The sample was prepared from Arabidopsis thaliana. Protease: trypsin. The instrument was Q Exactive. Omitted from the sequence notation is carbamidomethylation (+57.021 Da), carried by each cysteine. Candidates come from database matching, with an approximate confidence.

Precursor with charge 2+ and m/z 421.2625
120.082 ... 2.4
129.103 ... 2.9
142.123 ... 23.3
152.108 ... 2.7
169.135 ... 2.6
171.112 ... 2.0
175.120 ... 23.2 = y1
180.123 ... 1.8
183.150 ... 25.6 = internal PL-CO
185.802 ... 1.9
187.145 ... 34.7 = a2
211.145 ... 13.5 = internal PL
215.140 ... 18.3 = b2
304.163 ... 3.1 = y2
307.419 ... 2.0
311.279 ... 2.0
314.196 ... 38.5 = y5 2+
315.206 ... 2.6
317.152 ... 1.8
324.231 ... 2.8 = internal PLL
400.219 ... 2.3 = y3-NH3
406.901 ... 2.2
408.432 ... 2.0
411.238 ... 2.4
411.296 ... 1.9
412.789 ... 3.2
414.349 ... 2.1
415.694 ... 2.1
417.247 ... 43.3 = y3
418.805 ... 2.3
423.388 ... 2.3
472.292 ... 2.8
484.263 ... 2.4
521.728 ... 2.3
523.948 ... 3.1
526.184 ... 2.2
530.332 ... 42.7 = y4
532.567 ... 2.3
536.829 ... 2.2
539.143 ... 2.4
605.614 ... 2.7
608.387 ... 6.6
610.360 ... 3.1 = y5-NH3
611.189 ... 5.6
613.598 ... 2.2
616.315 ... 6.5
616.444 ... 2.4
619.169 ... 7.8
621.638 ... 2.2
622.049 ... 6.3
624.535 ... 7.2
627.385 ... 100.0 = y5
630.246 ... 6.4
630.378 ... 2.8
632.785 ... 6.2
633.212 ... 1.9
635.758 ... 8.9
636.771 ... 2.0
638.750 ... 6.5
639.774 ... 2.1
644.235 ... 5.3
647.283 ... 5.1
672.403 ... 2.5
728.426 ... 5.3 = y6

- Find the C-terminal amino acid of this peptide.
  It is arginine (R).

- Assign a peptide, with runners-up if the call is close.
  1) ITPLLER, 99%

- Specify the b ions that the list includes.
  b2.